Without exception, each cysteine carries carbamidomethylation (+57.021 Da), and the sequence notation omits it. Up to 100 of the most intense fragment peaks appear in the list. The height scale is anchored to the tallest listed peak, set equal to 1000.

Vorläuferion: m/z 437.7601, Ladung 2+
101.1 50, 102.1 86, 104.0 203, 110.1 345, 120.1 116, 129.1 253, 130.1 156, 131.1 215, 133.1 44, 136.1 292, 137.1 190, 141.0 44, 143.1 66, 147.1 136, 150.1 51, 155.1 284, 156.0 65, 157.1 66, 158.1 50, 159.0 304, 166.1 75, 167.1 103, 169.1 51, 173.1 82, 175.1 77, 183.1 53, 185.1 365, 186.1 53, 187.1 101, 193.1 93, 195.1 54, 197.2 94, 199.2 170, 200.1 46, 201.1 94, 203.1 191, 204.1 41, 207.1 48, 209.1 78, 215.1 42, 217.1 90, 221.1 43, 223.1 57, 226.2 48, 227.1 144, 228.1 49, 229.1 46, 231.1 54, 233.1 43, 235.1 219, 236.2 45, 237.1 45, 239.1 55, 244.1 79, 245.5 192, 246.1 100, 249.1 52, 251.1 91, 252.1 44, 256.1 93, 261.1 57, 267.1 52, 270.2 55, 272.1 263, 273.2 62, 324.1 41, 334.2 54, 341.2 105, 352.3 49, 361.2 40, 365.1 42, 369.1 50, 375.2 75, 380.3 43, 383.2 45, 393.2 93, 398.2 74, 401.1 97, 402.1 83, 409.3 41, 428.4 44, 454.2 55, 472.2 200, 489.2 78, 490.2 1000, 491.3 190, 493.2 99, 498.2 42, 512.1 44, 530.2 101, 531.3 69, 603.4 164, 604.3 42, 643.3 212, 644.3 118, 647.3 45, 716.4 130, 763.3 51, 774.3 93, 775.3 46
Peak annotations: y(1) (185.1), y(2) (256.1), y(3) (393.2), y(4) (490.2), y(5) (603.4), y(6) (716.4), b(2) (159.0), b(3) (272.1), y(1)-H2O (167.1), y(2)-NH3 (239.1), y(3)-H2O (375.2), b(2)-H2O (141.0), a(2) (131.1), a(3) (244.1), imm(H) (110.1), y(4) isotope (491.3), y(5) isotope (604.3)
Top candidate: SALIPHAR[Label:13C(6)15N(4)] - very strong
Theoretical neutral mass: 873.5060 Da
Intensity explained: 33%
Bond coverage: 6 of 7
Neutral mass: 873.506 Da

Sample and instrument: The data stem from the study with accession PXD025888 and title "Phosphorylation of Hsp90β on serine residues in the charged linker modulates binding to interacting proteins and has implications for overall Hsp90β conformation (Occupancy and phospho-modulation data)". organism=Homo sapiens. Source instrument: Orbitrap Fusion. Fragment tolerance: 0.5 m/z.